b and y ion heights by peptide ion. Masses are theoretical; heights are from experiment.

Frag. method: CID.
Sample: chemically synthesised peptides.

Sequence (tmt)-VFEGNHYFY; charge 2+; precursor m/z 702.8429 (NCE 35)
329.239:300 <b(1)>
457.240:8198 <b(6)++>
476.307:100 <b(2)>
492.213:200 <y(3)>
538.772:10000 <b(7)++>
605.350:700 <b(3)>
612.306:5698 <b(8)++>
629.272:200 <y(4)>
662.371:200 <b(4)>
776.414:1899 <b(5)>
800.336:200 <y(6)>
913.473:1899 <b(6)>
1076.536:500 <b(7)>

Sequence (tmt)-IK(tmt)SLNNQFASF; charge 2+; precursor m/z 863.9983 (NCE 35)
343.254:200 <b(1)>
507.839:300 <b(5)++>
564.861:900 <b(6)++>
628.890:4199 <b(7)++>
692.875:100 <y(10)++>
700.512:500 <b(2)>
702.424:7798 <b(8)++>
737.943:10000 <b(9)++>
781.459:4700 <b(10)++>
787.544:200 <b(3)>
900.628:400 <b(4)>
1014.671:600 <b(5)>
1128.714:500 <b(6)>
1256.773:400 <b(7)>
1384.742:300 <y(10)>
1403.841:100 <b(8)>

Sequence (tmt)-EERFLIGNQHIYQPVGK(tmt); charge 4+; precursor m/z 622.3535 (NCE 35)
266.686:200 <y(3)++>
315.213:2300 <y(4)++>
359.213:300 <b(1)>
376.276:700 <y(1)>
379.242:200 <y(5)++>
433.297:4199 <y(2)>
452.758:100 <b(5)++>
460.774:100 <y(6)++>
471.600:200 <y(10)+++>
485.263:8198 <b(10)+++>
488.255:200 <b(2)>
490.607:100 <y(11)+++>
509.300:400 <b(6)++>
517.316:400 <y(7)++>
522.958:7798 <b(11)+++>
532.366:1600 <y(3)>
537.811:300 <b(7)++>
565.996:300 <y(13)+++>
577.312:7202 <b(12)+++>
585.845:200 <y(8)++>
594.832:600 <b(8)++>
615.019:100 <y(14)+++>
629.418:8701 <y(4)>
652.349:700 <b(14)+++>
658.862:4399 <b(9)++>
667.053:300 <y(15)+++>
685.372:1600 <b(15)+++>
704.379:400 <b(16)+++>
710.067:400 <y(16)+++>
727.391:10000 <b(10)++>
757.477:700 <y(5)>
783.933:4900 <b(11)++>
865.465:4099 <b(12)++>
904.509:100 <b(5)>
920.540:1100 <y(6)>
922.025:700 <y(14)++>
929.494:5801 <b(13)++>

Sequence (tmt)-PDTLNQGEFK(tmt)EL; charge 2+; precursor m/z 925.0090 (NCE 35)
442.250:6001 <b(2)>
543.298:1300 <b(3)>
618.402:1300 <y(3)>
653.864:300 <y(9)++>
656.382:1400 <b(4)>
704.388:300 <y(10)++>
761.901:100 <y(11)++>
765.471:2800 <y(4)>
770.425:1899 <b(5)>
794.940:3999 <b(10)++>
859.462:10000 <b(11)++>
894.513:5498 <y(5)>
898.483:3301 <b(6)>
951.535:2400 <y(6)>
955.505:400 <b(7)>
1079.593:1000 <y(7)>
1084.547:2100 <b(8)>
1193.636:2200 <y(8)>
1231.616:800 <b(9)>
1306.720:900 <y(9)>
1407.768:3799 <y(10)>
1522.795:300 <y(11)>

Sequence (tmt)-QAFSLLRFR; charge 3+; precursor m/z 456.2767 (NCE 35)
175.119:2856 <y(1)>
239.648:204 <y(3)++>
296.190:816 <y(4)++>
322.187:3264 <y(2)>
352.732:816 <y(5)++>
358.229:3062 <b(1)>
396.248:1021 <y(6)++>
429.266:10000 <b(2)>
469.782:408 <y(7)++>
478.288:816 <y(3)>
505.301:2041 <y(8)++>
523.321:5308 <b(7)++>
576.334:5308 <b(3)>
591.373:1428 <y(4)>
596.856:3674 <b(8)++>
663.366:6528 <b(4)>
704.457:408 <y(5)>
776.450:3062 <b(5)>
791.489:408 <y(6)>
889.534:612 <b(6)>

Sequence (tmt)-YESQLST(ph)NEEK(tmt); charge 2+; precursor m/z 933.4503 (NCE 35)
376.276:2000 <y(1)>
393.234:1300 <b(1)>
505.318:2800 <y(2)>
522.276:3401 <b(2)>
565.271:200 <y(7)++>
609.308:1600 <b(3)>
629.300:100 <y(8)++>
634.361:1400 <y(3)>
672.816:200 <y(9)++>
737.367:3999 <b(4)>
748.404:10000 <y(4)>
850.451:6299 <b(5)>
937.483:1100 <b(6)>
1016.450:1100 <y(6)>
1118.497:200 <b(7)>
1129.534:1500 <y(7)>
1232.540:400 <b(8)>
1344.625:1400 <y(9)>
1361.582:1100 <b(9)>
1473.667:400 <y(10)>
1490.625:900 <b(10)>

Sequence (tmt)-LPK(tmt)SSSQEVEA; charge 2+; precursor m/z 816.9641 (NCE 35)
343.254:1300 <b(1)>
486.318:300 <b(5)++>
529.834:400 <b(6)++>
593.863:700 <b(7)++>
645.841:700 <y(10)++>
658.385:8101 <b(8)++>
662.299:100 <y(6)>
707.919:3899 <b(9)++>
749.331:100 <y(7)>
772.440:10000 <b(10)++>
797.565:200 <b(3)>
884.597:100 <b(4)>
971.629:100 <b(5)>
1058.661:100 <b(6)>
1186.720:200 <b(7)>
1290.674:2600 <y(10)>
1315.762:200 <b(8)>

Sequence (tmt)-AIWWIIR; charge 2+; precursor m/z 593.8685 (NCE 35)
175.119:1200 <y(1)>
288.203:400 <y(2)>
301.207:2500 <b(1)>
401.287:500 <y(3)>
414.291:2700 <b(2)>
587.366:900 <y(4)>
600.371:2600 <b(3)>
773.446:4299 <y(5)>
786.450:8501 <b(4)>
886.530:4299 <y(6)>
899.534:10000 <b(5)>
1012.618:4099 <b(6)>

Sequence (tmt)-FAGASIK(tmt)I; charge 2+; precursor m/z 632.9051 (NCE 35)
377.239:5200 <b(1)>
448.276:3899 <b(2)>
489.360:4099 <y(2)>
505.297:2000 <b(3)>
567.358:6201 <b(7)++>
576.334:10000 <b(4)>
602.444:1801 <y(3)>
663.366:2300 <b(5)>
689.476:3301 <y(4)>
760.513:1700 <y(5)>
776.450:1801 <b(6)>
817.534:5698 <y(6)>
888.572:6899 <y(7)>

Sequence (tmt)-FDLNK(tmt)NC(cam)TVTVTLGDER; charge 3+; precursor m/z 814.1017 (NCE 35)
304.162:2600 <y(2)>
377.239:300 <b(1)>
476.210:200 <y(4)>
492.266:1500 <b(2)>
538.829:200 <b(5)++>
589.294:200 <y(5)>
595.850:300 <b(6)++>
605.350:200 <b(3)>
675.866:600 <b(7)++>
682.827:100 <y(12)++>
690.342:500 <y(6)>
719.393:300 <b(4)>
726.389:900 <b(8)++>
775.924:1801 <b(9)++>
789.410:600 <y(7)>
826.448:1100 <b(10)++>
861.456:200 <y(13)++>
875.982:1400 <b(11)++>
890.458:700 <y(8)>
918.478:700 <y(14)++>
926.506:1000 <b(12)++>
975.020:2700 <y(15)++>
983.048:400 <b(13)++>
989.526:400 <y(9)>
1011.558:400 <b(14)++>
1032.533:700 <y(16)++>
1069.072:10000 <b(15)++>
1076.651:100 <b(5)>
1090.574:300 <y(10)>
1133.593:800 <b(16)++>
1250.604:200 <y(11)>
1364.647:100 <y(12)>

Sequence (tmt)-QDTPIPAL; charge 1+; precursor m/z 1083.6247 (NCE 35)
358.229:300 <b(1)>
473.256:2600 <b(2)>
574.303:3799 <b(3)>
671.356:800 <b(4)>
784.440:10000 <b(5)>
881.493:300 <b(6)>
952.530:2700 <b(7)>